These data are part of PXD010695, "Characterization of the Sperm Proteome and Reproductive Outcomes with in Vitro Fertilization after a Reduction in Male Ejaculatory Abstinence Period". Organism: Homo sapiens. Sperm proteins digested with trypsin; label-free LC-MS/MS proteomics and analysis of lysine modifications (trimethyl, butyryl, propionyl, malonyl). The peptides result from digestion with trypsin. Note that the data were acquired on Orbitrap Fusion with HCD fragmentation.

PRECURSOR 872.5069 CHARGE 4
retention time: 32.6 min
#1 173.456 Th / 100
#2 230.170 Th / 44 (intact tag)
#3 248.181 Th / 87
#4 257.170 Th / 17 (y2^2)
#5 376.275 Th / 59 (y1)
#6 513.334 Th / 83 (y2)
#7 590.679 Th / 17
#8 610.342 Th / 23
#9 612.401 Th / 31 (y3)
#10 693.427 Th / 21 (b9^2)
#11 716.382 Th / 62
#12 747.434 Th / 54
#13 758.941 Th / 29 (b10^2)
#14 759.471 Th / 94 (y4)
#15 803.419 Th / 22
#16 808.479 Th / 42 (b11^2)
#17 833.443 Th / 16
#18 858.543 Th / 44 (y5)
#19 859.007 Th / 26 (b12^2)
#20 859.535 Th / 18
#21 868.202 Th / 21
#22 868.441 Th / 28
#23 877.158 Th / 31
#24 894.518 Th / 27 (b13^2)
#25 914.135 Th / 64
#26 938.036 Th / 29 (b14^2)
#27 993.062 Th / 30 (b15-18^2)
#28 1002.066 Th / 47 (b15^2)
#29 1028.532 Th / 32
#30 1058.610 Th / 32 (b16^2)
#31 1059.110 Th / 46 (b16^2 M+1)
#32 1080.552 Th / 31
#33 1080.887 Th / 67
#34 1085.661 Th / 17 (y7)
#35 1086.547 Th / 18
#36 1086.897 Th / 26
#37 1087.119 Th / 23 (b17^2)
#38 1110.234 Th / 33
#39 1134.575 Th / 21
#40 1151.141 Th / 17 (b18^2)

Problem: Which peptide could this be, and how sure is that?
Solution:
- [+229.1629]-VAILDDK[+229.1629]TAMVTASQLGQTNLVFVHK[+229.1629]: 0.99

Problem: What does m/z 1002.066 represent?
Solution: The identity of the m/z 1002.066 peak is b15^2: the first 15 residues (VAILDDKTAMVTASQ), charge 2+.

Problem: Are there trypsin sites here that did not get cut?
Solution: 1 altogether: after K7.

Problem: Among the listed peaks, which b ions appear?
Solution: b9, b10, b11, b12, b13, b14, b15, b16, b17 and b18.

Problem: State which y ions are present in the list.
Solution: y1, y2, y3, y4, y5 and y7.